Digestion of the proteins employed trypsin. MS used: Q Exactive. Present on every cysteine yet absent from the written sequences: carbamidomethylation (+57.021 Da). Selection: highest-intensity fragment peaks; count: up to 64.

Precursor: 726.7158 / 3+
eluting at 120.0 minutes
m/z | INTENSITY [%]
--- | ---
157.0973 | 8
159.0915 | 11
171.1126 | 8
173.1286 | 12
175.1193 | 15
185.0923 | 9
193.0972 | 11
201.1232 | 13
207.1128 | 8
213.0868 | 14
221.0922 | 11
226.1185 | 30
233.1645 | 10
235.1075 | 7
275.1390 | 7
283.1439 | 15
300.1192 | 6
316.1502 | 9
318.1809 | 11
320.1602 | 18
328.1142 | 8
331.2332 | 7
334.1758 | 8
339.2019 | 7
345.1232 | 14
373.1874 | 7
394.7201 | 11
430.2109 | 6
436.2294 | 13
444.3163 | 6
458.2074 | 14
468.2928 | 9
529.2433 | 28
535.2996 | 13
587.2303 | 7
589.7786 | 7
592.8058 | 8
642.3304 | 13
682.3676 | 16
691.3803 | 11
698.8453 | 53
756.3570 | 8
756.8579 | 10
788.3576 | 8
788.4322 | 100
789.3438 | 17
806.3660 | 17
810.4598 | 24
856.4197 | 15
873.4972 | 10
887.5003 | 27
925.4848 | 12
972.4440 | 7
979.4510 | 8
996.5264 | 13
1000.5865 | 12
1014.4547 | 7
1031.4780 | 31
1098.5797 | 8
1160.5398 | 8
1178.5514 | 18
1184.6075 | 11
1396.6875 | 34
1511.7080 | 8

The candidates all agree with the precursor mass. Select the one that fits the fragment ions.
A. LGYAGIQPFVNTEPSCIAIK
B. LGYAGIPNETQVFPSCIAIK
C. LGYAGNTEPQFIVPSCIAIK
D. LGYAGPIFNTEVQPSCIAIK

LGYAGNTEPQFIVPSCIAIK (C). The matched b and y ions number 7 for A, 7 for B, 12 for C and 7 for D.

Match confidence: 99%
Fragment ions: 788.4322 y7, 1031.4780 b10, 529.2433 int(PSCIA), 887.5003 y8, 1178.5514 b11, 789.3438 b8-NH3, 806.3660 b8, 458.2074 int(PSCI), 345.1232 int(PSC), 642.3304 int(PSCIAI), 1000.5865 y9, 394.7201 y7++, 691.3803 y6, 334.1758 b3, 171.1126 b2, 1160.5398 b11-H2O, 788.3576 b8-H2O, 1014.4547 b10-NH3, 331.2332 y3, 373.1874 int(PQF), 444.3163 y4
Further peaks fit a co-eluting peptide: VGYFSLDPDSTADKFVFNR [z=3] - 157.0973 b2, 175.1193 y1, 320.1602 b3, 436.2294 y3, 535.2996 y4, 682.3676 y5, 810.4598 y6, 925.4848 y7, 996.5264 y8, 1184.6075 y10, 1396.6875 y12, 1511.7080 y13